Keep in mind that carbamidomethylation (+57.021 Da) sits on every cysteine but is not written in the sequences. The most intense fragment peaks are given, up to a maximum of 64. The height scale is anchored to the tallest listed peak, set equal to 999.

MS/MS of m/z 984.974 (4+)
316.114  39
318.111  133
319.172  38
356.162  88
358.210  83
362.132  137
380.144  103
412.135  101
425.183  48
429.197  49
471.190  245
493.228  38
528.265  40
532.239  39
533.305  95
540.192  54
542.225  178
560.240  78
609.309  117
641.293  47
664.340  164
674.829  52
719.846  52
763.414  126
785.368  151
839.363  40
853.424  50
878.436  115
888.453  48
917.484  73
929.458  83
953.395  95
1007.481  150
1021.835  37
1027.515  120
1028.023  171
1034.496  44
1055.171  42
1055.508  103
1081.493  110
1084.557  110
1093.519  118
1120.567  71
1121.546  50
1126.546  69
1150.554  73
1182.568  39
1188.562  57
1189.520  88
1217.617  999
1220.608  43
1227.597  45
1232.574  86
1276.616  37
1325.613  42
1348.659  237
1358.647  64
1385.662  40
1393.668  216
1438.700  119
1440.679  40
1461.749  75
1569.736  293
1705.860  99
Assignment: ELMDAVDTYIPNPDREEDKPFLMPIEDVMTISGR, 0.99
Formula: C171H270N42O58S3; Calculated mass: 3935.8631 Da; Explained intensity: 65%; Bonds covered: 17 of 33; Residues the ladder does not order: E1-M3, D4-A5, T8-I10, P11-D18, P20-F21, T30-I31, S32-R34
Fragment assignments:
m/z 319.172: y3 +SGR
m/z 533.305: y5 +TI
m/z 664.340: y6 +M
m/z 763.414: y7 +V
m/z 878.436: y8 +D
m/z 1007.481: y9 +E
m/z 1120.567: y10 +I
m/z 1217.617: y11 +P
m/z 609.309: y11^2
m/z 1348.659: y12 +M
m/z 674.829: y12^2
m/z 1461.749: y13 +L
m/z 1705.860: y15 +PF
m/z 853.424: y15^2
m/z 917.484: y16^2 +K
m/z 1393.668: y24^2
m/z 929.458: y24^3
m/z 1055.171: y27^3 +TYI
m/z 1093.519: y28^3 +D
m/z 1126.546: y29^3 +V
m/z 1188.562: y31^3 +DA
m/z 560.240: b5
m/z 356.162: b3-18
m/z 471.190: b4-18
m/z 542.225: b5-18
m/z 641.293: b6-18
m/z 532.239: a5
m/z 318.111: internal MDA
m/z 358.210: internal PFL
m/z 362.132: internal DTY-18
m/z 380.144: internal DTY
m/z 493.228: internal DTYI
m/z 1055.508: y27^3 isotope

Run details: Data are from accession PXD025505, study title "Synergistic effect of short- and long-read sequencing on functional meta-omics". Peptides were generated by digestion with trypsin. Data acquired on Q Exactive HF.